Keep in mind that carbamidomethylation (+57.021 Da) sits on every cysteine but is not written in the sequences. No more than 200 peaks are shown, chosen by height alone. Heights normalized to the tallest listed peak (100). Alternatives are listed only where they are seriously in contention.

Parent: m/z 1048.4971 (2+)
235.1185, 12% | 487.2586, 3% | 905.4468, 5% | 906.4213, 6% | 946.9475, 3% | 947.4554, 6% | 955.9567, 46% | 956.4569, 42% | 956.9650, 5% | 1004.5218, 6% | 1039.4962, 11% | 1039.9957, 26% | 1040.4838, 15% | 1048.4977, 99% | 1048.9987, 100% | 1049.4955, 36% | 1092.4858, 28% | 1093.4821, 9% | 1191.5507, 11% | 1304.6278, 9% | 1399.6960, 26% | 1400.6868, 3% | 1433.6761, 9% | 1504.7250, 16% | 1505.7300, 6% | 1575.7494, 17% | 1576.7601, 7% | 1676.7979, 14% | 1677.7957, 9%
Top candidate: NAPHTAAELVGEWTHGYSR (99%)
Elemental formula: C92H134N28O29
Calculated monoisotopic mass: 2094.9872 Da
Precursor error: -3.6 ppm
Species: Pseudomonas putida
Identified fragments: 235.1185 int PH, 905.4468 b9, 906.4213 y7, 946.9475 y17-H2O++, 947.4554 y17-NH3++, 955.9567 y17++, 956.4569 y17++ isotope, 956.9650 y17++ 2nd isotope, 1004.5218 b10, 1039.4962 p-H2O++, 1039.9957 p-NH3++, 1048.4977 p++, 1048.9987 p++ isotope, 1049.4955 p++ 2nd isotope, 1092.4858 y9, 1093.4821 y9 isotope, 1191.5507 y10, 1304.6278 y11, 1433.6761 y12, 1504.7250 y13, 1505.7300 y13 isotope, 1575.7494 y14, 1576.7601 y14 isotope, 1676.7979 y15, 1677.7957 y15 isotope

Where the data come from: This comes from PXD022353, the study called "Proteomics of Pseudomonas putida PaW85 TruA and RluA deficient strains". This one is from Pseudomonas putida KT2440. Recorded for this sample: strain: PaW85 (KT2440 isogenic); material: whole cells; genotype: wild type; medium: M9 glucose + casamino acids; time: mid-log phase. Peptides were generated by digestion with trypsin. Acquisition was done on LTQ Orbitrap XL.